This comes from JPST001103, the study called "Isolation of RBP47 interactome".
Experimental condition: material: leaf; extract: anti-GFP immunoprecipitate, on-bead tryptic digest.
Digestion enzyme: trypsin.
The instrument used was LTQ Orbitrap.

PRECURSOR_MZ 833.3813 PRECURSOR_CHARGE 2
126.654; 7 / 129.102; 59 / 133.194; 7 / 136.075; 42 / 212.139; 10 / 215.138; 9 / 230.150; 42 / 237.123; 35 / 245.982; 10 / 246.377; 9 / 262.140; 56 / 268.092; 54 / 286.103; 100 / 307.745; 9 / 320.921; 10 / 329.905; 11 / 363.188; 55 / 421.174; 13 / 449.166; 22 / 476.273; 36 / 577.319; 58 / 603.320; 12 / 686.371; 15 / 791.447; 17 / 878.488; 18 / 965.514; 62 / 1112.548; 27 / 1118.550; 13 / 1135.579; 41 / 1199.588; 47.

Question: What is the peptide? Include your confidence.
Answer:
1. DSTYSM(ox)SSTLTLTKD, firm

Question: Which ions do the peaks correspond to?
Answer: 136.075: imm(Y); 212.139: int. TK-H2O; 215.138: int. TL; 230.150: int. TK; 262.140: y2; 286.103: b3-H2O; 363.188: y3; 449.166: b4-H2O; 476.273: y4; 577.319: y5; 791.447: y7; 878.488: y8; 965.514: y9; 1112.548: y10; 1135.579: y11-CH4SO; 1199.588: y11

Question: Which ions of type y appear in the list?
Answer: y2, y3, y4, y5, y7, y8, y9, y10 and y11.

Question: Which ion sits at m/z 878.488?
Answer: m/z 878.488 is due to y8, that is, the last 8 residues (STLTLTKD), charge 1+.